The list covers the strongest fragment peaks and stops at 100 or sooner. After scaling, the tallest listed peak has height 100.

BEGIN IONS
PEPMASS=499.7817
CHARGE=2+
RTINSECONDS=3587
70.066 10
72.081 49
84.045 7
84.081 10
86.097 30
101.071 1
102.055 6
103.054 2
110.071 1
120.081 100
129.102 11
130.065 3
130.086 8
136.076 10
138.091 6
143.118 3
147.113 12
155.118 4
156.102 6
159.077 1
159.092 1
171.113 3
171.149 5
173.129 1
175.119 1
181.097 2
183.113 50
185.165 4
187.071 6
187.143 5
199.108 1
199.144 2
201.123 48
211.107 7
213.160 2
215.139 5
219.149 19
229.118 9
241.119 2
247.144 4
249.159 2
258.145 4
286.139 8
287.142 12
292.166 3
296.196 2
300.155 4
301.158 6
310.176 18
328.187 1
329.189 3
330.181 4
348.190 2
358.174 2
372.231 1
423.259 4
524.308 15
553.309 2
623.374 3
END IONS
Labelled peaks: 72.081 [immonium V]; 84.045 [immonium E-H2O]; 84.081 [immonium K-NH3]; 86.097 [immonium L/I]; 102.055 [a1]; 120.081 [immonium F]; 129.102 [y1-H2O]; 130.086 [y1-NH3]; 136.076 [immonium Y]; 147.113 [y1]; 187.143 [internal TL-CO]; 201.123 [a2]; 211.107 [b2-H2O]; 215.139 [internal TL]; 219.149 [internal VF-CO]; 229.118 [b2]; 247.144 [internal VF]; 292.166 [y2-H2O]; 310.176 [y2]; 348.190 [a3]; 358.174 [b3-H2O]; 423.259 [y3]; 524.308 [y4]; 623.374 [y5]
Peptide matches:
#1 EVFVTLYK, probability 99%
Modified residues: none
Molecular formula: C49H75N9O13
Backbone bonds with an ion: 6 of 7
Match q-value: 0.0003
Organism: Priestia megaterium

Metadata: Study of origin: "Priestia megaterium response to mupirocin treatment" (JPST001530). Material from Priestia megaterium NBRC 15308 = ATCC 14581 was analysed. Recorded for this sample: strain: NBRC 15308 (ATCC 14581). The peptides result from digestion with trypsin. Source instrument: Q Exactive.